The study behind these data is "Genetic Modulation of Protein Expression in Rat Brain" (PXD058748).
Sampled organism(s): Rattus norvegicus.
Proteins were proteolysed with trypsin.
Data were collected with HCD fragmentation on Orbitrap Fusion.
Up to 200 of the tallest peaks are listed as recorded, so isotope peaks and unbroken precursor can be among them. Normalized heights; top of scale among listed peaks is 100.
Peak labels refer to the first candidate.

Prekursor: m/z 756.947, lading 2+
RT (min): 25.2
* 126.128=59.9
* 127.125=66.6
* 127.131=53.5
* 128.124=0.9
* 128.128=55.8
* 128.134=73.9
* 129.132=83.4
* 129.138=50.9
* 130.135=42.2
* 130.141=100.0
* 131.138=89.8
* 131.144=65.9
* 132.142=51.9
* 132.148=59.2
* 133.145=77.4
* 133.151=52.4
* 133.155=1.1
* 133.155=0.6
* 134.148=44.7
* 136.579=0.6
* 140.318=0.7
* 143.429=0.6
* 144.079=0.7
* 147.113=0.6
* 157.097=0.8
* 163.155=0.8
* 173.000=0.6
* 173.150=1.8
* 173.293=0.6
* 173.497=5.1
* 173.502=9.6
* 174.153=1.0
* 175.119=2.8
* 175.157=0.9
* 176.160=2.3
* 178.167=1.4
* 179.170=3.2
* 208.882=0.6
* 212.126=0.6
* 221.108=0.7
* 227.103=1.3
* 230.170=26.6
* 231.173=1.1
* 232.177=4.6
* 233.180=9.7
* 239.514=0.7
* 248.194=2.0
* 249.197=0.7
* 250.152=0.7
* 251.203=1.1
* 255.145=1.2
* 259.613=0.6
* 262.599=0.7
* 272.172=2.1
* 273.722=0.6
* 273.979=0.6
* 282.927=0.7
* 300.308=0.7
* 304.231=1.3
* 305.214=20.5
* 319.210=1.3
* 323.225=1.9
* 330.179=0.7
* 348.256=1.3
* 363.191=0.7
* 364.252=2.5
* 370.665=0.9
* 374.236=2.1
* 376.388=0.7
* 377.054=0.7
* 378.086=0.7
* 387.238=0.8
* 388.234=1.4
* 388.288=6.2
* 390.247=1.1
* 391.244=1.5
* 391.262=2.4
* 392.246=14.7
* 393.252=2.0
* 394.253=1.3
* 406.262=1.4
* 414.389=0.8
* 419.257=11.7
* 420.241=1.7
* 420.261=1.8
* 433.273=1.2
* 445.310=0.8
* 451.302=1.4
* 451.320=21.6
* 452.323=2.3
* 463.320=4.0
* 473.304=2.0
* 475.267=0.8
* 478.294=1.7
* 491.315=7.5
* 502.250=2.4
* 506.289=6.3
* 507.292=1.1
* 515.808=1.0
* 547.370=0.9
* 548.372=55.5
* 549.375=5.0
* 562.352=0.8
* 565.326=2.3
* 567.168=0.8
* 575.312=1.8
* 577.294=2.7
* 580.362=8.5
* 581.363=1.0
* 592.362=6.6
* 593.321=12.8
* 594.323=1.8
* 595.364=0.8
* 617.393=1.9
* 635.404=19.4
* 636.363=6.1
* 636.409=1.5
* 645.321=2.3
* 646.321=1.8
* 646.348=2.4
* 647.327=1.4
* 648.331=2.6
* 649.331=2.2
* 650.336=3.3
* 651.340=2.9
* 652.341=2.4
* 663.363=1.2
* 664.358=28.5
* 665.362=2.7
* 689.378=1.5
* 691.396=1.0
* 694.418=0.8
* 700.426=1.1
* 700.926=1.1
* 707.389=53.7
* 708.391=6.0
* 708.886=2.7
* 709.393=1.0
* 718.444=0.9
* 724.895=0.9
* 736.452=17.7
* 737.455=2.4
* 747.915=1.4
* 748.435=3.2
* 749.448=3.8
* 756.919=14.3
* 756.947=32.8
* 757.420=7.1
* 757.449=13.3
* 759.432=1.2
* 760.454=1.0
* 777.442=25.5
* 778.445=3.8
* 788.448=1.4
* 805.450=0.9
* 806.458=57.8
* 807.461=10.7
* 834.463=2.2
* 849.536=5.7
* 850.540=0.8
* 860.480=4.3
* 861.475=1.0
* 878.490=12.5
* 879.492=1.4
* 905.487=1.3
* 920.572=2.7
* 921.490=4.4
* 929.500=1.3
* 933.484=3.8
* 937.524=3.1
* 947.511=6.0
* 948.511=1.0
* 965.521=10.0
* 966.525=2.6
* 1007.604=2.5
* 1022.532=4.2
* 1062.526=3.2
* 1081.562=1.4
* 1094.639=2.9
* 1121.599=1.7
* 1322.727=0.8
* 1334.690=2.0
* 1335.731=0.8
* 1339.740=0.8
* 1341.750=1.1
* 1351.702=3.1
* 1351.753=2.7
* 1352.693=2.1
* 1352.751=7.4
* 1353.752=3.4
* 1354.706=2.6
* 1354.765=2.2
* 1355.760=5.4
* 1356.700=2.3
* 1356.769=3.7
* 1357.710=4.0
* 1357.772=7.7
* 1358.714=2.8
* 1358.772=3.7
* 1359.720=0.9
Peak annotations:
  126.128 reporter ion
  127.125 reporter ion
  127.131 reporter ion
  128.124 reporter ion
  128.128 reporter ion
  128.134 reporter ion
  129.132 reporter ion
  129.138 reporter ion
  130.135 reporter ion
  130.141 reporter ion
  131.138 reporter ion
  131.144 reporter ion
  132.142 reporter ion
  132.148 reporter ion
  133.145 reporter ion
  133.151 reporter ion
  133.155 reporter ion
  133.155 reporter ion
  134.148 reporter ion
  305.214 intact tag
  391.262 a1+
  419.257 b1+
  420.261 b1+ isotope
  451.320 y1+
  452.323 y1+ isotope
  478.294 a2+
  506.289 b2+
  507.292 b2+ isotope
  548.372 y2+
  549.375 y2+ isotope
  565.326 a3+
  575.312 b3-H2O+
  593.321 b3+
  594.323 b3+ isotope
  617.393 y3-H2O+
  635.404 y3+
  636.363 a4+
  636.409 y3+ isotope
  646.348 b4-H2O+
  664.358 b4+
  665.362 b4+ isotope
  718.444 y4-H2O+
  736.452 y4+
  737.455 y4+ isotope
  748.435 p-NH3++
  749.448 a5+
  756.947 p++
  757.449 p++ isotope
  759.432 b5-H2O+
  777.442 b5+
  778.445 b5+ isotope
  849.536 y5+
  850.540 y5+ isotope
  860.480 b6-H2O+
  878.490 b6+
  879.492 b6+ isotope
  920.572 y6+
  937.524 a7+
  947.511 b7-H2O+
  948.511 b7-H2O+ isotope
  965.521 b7+
  966.525 b7+ isotope
  1007.604 y7+
  1094.639 y8+
ID: [TMTpro]-NSSAITSPK[TMTpro]
Probability correct: 99%
Other possibilities: n/a
Chemical formula: C53[13C]14H115N13[15N]4O21; Calculated mass: 1511.8805 Da; Share of listed intensity explained: 76%; Protein's organism: Rattus norvegicus; Precursor neutral mass: 1511.879 Da; Order not fixed by the main ion series: none